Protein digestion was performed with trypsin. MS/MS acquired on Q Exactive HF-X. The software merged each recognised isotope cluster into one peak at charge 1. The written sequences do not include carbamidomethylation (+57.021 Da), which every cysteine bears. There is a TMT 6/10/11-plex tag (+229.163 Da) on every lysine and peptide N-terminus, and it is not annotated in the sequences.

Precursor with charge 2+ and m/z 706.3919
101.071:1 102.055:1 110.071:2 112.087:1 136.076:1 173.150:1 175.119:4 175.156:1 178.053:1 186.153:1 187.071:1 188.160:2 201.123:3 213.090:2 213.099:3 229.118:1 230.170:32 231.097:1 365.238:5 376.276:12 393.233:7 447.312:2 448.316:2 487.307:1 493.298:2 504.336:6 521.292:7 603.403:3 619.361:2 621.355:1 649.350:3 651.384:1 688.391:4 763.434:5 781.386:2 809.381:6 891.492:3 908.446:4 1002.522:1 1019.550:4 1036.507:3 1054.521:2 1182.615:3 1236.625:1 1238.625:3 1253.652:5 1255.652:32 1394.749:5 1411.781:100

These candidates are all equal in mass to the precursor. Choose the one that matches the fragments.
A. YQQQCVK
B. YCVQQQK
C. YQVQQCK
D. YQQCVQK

Choice D, YQQCVQK.

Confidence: 0.99
What each peak is: 376.276 -> y1 | 504.336 -> y2 | 603.403 -> y3 | 763.434 -> y4 | 891.492 -> y5 | 1019.550 -> y6 | 393.233 -> b1 | 521.292 -> b2 | 649.350 -> b3 | 809.381 -> b4 | 908.446 -> b5 | 1036.507 -> b6 | 487.307 -> y2-NH3 | 1002.522 -> y6-NH3 | 365.238 -> a1 | 493.298 -> a2 | 621.355 -> a3 | 781.386 -> a4 | 1411.781 -> parent | 101.071 -> immonium Q | 136.076 -> immonium Y | 230.170 -> whole tag